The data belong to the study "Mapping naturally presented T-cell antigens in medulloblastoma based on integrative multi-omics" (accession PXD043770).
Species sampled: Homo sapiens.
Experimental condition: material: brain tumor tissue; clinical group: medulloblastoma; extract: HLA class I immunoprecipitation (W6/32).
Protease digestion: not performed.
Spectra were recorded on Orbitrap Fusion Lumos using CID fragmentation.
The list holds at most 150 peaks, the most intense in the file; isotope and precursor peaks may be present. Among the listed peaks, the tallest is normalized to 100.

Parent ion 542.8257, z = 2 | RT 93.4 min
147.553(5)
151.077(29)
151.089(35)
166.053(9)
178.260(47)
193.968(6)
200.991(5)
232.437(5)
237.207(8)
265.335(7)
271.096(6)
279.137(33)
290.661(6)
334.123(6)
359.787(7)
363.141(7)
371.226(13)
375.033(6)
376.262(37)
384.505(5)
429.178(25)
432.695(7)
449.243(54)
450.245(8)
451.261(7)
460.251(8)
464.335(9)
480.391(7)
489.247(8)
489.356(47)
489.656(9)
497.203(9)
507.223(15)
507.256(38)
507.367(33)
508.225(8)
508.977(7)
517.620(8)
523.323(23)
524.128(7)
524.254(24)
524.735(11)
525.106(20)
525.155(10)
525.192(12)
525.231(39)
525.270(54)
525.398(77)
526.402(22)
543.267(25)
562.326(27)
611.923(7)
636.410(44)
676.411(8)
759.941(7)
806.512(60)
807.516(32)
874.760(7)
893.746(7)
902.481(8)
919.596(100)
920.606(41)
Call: LPAQLLGLLM(+15.99), 90%
PTMs: oxidation on M10
Molecular formula: C50H89N11O13S
Observed mass: 1083.637 Da
Order taken from the database: L1-L5, G7-L8
Assignments: 166.053 -> y1, 279.137 -> y2, 449.243 -> y4, 562.326 -> y5, 523.323 -> b5, 636.410 -> b6, 806.512 -> b8, 919.596 -> b9, 450.245 -> y4 M+1, 807.516 -> b8 M+1, 920.606 -> b9 M+1